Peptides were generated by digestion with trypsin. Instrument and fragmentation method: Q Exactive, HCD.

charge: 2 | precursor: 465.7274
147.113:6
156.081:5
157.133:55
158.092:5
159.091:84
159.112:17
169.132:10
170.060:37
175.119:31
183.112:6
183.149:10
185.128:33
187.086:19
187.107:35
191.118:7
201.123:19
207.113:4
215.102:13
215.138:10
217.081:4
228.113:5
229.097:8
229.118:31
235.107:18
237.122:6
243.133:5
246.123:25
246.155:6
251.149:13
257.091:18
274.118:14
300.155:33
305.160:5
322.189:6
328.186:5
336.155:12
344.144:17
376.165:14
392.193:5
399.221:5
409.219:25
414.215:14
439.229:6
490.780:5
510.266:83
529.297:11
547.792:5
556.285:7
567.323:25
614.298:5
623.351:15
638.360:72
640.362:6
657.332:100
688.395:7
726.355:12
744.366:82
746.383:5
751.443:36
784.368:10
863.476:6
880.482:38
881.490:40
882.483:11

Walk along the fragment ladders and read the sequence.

The neutral mass calculated from the precursor m/z 465.7274 and charge 2+ is 929.440 Da.

y ions: C-terminus first, starting mass water plus a proton (19.018):
y1 175.119: +156.101 = R
y2 246.155: +71.036 = A
y3 409.219: +163.064 = Y
y4 510.266: +101.047 = T
y5 657.332: +147.066 = F
y6 744.366: +87.034 = S
Gap from the last y ion to MH+: 186.08 = W

We match the spectrum to WSFTYAR, calculated mass 929.440 Da.

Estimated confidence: confident
Marked peaks:
ion	m/z
y1	175.119
y2	246.155
y3	409.219
y4	510.266
y5	657.332
y6	744.366
b2	274.118
y1-NH3	158.092
y3-NH3	392.193
y6-H2O	726.355
a2	246.123
internal-SFT	336.155
immonium W	159.091